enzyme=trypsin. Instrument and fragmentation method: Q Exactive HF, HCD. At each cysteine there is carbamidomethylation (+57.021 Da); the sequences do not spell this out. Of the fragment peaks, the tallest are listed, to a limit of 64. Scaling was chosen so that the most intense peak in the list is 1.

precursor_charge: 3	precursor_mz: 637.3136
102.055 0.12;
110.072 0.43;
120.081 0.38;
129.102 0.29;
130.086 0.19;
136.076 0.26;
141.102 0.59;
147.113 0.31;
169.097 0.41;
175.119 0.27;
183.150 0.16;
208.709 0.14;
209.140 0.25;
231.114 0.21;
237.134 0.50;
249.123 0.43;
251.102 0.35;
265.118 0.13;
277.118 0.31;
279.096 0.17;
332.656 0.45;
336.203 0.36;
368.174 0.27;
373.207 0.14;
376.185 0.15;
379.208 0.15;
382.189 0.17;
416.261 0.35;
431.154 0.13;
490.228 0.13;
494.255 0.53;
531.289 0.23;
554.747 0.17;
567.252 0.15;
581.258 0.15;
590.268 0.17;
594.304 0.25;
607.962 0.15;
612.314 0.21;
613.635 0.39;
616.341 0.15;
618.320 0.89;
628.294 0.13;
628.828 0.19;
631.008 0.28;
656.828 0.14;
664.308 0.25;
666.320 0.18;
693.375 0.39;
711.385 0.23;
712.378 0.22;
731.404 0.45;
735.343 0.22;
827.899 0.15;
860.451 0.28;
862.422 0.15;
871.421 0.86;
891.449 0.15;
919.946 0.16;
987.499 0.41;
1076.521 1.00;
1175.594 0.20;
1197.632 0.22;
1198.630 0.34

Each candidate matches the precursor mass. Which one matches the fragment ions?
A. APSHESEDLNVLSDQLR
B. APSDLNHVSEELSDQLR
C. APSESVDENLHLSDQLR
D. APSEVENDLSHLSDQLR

Answer: B

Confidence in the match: 99%
Peak assignments: y1 (175.119) | y3 (416.261) | y4 (531.289) | y5 (618.320) | y6 (731.404) | y7 (860.451) | y9 (1076.521) | y10 (1175.594) | y11^2 (656.828) | y14^2 (827.899) | y15^2 (871.421) | y16^2 (919.946) | y16^3 (613.635) | b2 (169.097) | b7 (735.343) | b7^2 (368.174) | b11^2 (590.268) | y15-H2O^2 (862.422) | b6-NH3 (581.258) | a2 (141.102) | internal-HV-CO (209.140) | internal-HV (237.134) | internal-PSDLNH (664.308) | imm E (102.055) | imm H (110.072)
Apparently also in the isolation window: EFVVHVPLPDEKEIEK (3+), giving y1 (147.113) | b2 (277.118) | b3 (376.185) | b5 (612.314) | b6 (711.385) | y8 (987.499) | y10 (1197.632)